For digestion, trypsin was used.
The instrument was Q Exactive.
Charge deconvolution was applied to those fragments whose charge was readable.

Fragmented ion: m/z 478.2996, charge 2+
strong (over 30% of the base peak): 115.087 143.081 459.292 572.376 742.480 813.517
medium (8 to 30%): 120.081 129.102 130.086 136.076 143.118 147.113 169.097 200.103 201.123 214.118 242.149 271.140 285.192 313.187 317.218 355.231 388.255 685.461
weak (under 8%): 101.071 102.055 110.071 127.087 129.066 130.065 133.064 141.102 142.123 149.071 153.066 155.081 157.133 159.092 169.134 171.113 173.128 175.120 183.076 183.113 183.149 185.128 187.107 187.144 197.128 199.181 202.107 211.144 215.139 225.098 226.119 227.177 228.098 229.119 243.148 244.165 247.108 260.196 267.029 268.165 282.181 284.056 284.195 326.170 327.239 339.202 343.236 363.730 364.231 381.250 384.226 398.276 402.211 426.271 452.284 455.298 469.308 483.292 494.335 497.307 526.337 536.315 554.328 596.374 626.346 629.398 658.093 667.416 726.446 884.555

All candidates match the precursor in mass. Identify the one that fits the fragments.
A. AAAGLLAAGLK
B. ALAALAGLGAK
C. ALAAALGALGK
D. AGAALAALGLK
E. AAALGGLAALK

(A)
Series b and y, matched ions: 16 for A, 5 for B, 6 for C, 11 for D and 11 for E.

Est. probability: 99%
Peak identities: 147.113 [y1] | 260.196 [y2] | 317.218 [y3] | 388.255 [y4] | 459.292 [y5] | 572.376 [y6] | 685.461 [y7] | 343.236 [y7 2+] | 742.480 [y8] | 813.517 [y9] | 884.555 [y10] | 143.081 [b2] | 214.118 [b3] | 271.140 [b4] | 384.226 [b5] | 497.307 [b6] | 129.102 [y1-H2O] | 130.086 [y1-NH3] | 115.087 [a2] | 101.071 [internal-AG-CO] | 129.066 [internal-AG] | 143.118 [internal-GL-CO] | 157.133 [internal-LA-CO] | 171.113 [internal-GL] | 185.128 [internal-LA] | 199.181 [internal-LL-CO] | 200.103 [internal-AAG] | 227.177 [internal-LL] | 242.149 [internal-AGL] | 284.195 [internal-GLL] | 313.187 [internal-AAGL] | 355.231 [internal-AGLL]